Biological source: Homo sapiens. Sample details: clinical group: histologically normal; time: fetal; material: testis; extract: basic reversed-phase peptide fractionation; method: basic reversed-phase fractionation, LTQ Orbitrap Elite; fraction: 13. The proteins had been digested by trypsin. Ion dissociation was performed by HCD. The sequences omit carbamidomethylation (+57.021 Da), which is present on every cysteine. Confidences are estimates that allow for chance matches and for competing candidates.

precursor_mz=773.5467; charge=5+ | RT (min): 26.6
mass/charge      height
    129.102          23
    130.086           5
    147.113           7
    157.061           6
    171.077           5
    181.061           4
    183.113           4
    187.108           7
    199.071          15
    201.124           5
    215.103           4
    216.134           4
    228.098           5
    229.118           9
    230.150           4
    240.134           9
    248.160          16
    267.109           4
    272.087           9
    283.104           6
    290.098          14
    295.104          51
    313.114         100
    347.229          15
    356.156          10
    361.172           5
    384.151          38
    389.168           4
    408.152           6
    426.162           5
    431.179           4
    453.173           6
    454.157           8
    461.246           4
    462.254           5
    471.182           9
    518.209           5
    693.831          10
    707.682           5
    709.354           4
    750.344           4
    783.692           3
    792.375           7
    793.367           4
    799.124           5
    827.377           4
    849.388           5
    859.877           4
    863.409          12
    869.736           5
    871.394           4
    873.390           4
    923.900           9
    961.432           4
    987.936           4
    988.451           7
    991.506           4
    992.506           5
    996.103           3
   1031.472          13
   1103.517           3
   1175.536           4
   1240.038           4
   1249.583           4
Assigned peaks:
y1	147.113
y2	248.160
y3	347.229
y4	462.254
y7	792.375
y8	863.409
y9	991.506
y11	1249.583
y12++	693.831
y16++	923.900
y17++	987.936
y18++	1031.472
y21+++	783.692
y26+++	988.451
b2	199.071
b3	313.114
b4	384.151
b5	471.182
y1-H2O	129.102
y1-NH3	130.086
y2-H2O	230.150
y10-NH3	1103.517
b2-H2O	181.061
b3-H2O	295.104
b5-H2O	453.173
b5-NH3	454.157
a2	171.077
a4	356.156
int. VT-H2O	183.113
int. SV	187.108
int. VT	201.124
int. DV	215.103
int. SK	216.134
int. VE	229.118
int. HE	267.109
int. SSD-H2O	272.087
int. SSD	290.098
int. SSDV	389.168
int. SDVE	431.179
y9 iso1	992.506
Shortlist:
1. [Gln->pyro-Glu]-QSNASSDVEVEEKETSVSKEDTDHEEKASNEDVTK	confident, 99%
Monoisotopic mass: 3862.6988 Da; Precursor mass error: -0.4 ppm; Bonds covered: 18 of 34; Protein match: PC4 and SFRS1-interacting protein (PSIP1, O75475); Neutral mass: 3862.697 Da; Residues whose order the peaks leave open: Q1-S2, S6-E9, V10-E14, T15-V17, E20-D23, S29-E31